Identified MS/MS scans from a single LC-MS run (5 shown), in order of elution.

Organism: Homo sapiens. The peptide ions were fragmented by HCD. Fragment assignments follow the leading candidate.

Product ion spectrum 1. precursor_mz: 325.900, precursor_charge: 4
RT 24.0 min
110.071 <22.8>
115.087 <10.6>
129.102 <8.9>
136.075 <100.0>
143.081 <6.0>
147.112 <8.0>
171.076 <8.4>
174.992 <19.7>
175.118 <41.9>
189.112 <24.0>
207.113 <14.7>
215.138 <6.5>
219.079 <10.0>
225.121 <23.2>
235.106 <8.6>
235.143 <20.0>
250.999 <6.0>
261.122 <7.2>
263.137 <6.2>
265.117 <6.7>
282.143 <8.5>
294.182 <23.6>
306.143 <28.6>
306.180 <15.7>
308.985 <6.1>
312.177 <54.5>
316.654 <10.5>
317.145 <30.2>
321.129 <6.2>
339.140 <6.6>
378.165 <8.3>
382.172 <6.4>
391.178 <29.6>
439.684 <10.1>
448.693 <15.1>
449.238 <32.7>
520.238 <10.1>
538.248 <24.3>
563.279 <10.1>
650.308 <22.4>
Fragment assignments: 175.118 y1, 312.177 y2, 449.238 y3, 225.121 y3++, 563.279 y4, 282.143 y4++, 650.308 y5, 391.178 y6++, 261.122 y6+++, 448.693 y7++, 143.081 b2, 306.143 b3, 520.238 b5, 316.654 y5-H2O++, 317.145 y5-NH3++, 382.172 y6-H2O++, 439.684 y7-H2O++, 115.087 a2, 207.113 internal AY-CO, 219.079 internal MS, 235.106 internal AY, 235.143 internal YV-CO, 263.137 internal YV, 321.129 internal SNH-H2O, 339.140 internal SNH, 378.165 internal YVN[+0.9840], 110.071 imm H, 136.075 imm Y
Match: AAYVN[+0.9840]MSNHHR
How sure: 99%
Monoisotopic mass: 1299.5779 Da | Protein's organism: Homo sapiens

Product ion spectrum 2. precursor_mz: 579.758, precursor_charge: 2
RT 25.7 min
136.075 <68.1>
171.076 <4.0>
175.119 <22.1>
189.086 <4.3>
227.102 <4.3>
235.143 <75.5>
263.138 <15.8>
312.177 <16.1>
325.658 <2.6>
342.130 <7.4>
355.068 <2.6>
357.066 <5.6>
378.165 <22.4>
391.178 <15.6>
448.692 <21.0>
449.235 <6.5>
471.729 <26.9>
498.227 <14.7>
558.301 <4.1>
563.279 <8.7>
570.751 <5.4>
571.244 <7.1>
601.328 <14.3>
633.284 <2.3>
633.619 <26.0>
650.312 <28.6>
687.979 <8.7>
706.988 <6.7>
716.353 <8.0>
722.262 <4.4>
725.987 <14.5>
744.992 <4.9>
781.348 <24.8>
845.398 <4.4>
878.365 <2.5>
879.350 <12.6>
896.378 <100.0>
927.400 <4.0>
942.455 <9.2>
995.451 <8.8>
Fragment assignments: 175.119 y1, 312.177 y2, 449.235 y3, 563.279 y4, 650.312 y5, 325.658 y5++, 781.348 y6, 391.178 y6++, 896.378 y7, 448.692 y7++, 995.451 y8, 498.227 y8++, 263.138 b2, 378.165 b3, 633.284 y5-NH3, 878.365 y7-H2O, 879.350 y7-NH3, 235.143 a2, 570.751 precursor-H2O++, 571.244 precursor-NH3++, 136.075 imm Y
Match: YVN[+0.9840]MSNHHR
How sure: 99%
Monoisotopic mass: 1157.5036 Da | Protein's organism: Homo sapiens

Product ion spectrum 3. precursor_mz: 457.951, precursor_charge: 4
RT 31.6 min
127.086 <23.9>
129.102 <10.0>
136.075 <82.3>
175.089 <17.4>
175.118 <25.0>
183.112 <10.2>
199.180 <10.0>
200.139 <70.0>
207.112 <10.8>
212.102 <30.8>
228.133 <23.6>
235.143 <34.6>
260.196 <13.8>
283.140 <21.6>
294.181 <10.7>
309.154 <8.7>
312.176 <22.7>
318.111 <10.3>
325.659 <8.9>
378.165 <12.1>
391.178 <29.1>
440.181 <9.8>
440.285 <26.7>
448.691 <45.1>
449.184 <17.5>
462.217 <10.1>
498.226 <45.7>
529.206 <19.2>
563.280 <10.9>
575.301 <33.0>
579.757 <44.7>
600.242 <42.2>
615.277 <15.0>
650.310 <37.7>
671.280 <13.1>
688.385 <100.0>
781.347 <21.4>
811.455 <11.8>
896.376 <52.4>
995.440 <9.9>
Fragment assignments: 175.118 y1, 312.176 y2, 563.280 y4, 650.310 y5, 325.659 y5++, 781.347 y6, 391.178 y6++, 896.376 y7, 448.691 y7++, 995.440 y8, 498.226 y8++, 579.757 y9++, 615.277 y10++, 318.111 b3, 529.206 b5, 600.242 b6, 671.280 b7, 440.181 y7-NH3++, 175.089 a2, 212.102 internal PN, 283.140 internal PNA, 378.165 internal YVN[+0.9840], 136.075 imm Y
Match: AMDPNAAYVN[+0.9840]MSNHHR
How sure: 99%
Monoisotopic mass: 1827.7781 Da | Protein's organism: Homo sapiens

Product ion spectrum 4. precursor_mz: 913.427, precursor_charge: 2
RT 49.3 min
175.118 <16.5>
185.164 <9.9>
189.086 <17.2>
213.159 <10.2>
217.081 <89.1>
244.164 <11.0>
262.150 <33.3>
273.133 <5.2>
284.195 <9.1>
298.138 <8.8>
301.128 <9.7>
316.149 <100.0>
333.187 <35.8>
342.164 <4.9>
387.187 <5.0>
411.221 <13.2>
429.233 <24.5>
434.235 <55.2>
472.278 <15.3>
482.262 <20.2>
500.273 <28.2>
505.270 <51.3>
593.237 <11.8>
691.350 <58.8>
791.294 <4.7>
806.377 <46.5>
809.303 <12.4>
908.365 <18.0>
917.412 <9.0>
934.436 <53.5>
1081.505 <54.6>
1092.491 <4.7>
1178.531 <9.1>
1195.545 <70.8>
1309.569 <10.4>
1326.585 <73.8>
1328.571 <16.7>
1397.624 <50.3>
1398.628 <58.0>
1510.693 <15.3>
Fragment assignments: 175.118 y1, 262.150 y2, 333.187 y3, 434.235 y4, 505.270 y5, 691.350 y6, 806.377 y7, 934.436 y8, 1081.505 y9, 1195.545 y10, 1326.585 y11, 1397.624 y12, 1510.693 y13, 217.081 b2, 316.149 b3, 429.233 b4, 500.273 b5, 917.412 y8-NH3, 1309.569 y11-NH3, 298.138 b3-H2O, 411.221 b4-H2O, 482.262 b5-H2O, 189.086 a2, 472.278 a5, 185.164 internal VL-CO, 213.159 internal VL, 284.195 internal VLA, 1398.628 y12 iso1
Match: SEVLAMNFQDWATASR
How sure: 99%
Monoisotopic mass: 1824.8465 Da | Protein's organism: Homo sapiens

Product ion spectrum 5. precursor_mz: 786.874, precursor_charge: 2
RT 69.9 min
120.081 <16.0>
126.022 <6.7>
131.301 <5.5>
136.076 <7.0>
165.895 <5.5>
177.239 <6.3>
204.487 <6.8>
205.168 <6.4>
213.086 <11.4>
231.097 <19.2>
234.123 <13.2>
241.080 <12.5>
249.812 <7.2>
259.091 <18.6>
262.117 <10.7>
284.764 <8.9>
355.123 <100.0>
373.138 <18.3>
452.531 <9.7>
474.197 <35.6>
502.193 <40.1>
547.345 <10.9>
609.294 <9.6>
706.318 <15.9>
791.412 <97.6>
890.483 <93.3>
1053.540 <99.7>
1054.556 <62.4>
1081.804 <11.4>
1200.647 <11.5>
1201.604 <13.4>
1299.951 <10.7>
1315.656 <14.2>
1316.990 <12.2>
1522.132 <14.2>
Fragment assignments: 791.412 y7, 890.483 y8, 1053.540 y9, 1200.647 y10, 1315.656 y11, 373.138 b3, 241.080 b2-NH3, 355.123 b3-H2O, 502.193 b4-H2O, 213.086 internal ET-H2O, 231.097 internal ET, 120.081 imm F, 136.076 imm Y
Match: EQDFYVTSETVVR
How sure: 90%
Monoisotopic mass: 1571.7468 Da | Protein's organism: Homo sapiens